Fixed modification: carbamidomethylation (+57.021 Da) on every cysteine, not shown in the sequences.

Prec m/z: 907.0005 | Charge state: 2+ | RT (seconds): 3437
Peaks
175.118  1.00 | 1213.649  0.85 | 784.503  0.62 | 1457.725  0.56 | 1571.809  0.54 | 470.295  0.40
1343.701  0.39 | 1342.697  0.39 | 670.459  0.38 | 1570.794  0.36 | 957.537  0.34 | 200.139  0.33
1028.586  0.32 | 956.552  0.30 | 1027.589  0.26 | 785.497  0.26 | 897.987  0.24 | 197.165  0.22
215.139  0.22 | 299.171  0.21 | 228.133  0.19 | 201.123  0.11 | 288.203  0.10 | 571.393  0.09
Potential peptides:
1. KILDDAEAGDNVGILLR via the M+1 peak | 0.99
Molecular formula: C78H134N22O27 | Theoretical neutral mass: 1810.9789 Da | Intensity explained: 69% | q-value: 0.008 | Neutral mass: 1811.986 Da (M+1 peak)
Identified fragments: 175.12 y1; 784.50 y7; 1457.73 y14; 1571.81 y15 13C; 470.30 b4; 1343.70 y13 13C; 1342.70 y13; 670.46 y6; 1570.79 y15; 1028.59 y10 13C; 956.55 y9; 1027.59 y10; 897.99 prec-NH3++; 288.20 y2; 571.39 y5

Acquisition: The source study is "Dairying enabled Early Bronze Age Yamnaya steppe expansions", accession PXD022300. Sample conditions: organism: Homo sapiens; material: dental calculus (ancient). For digestion, trypsin was used. Recorded on Q Exactive HF.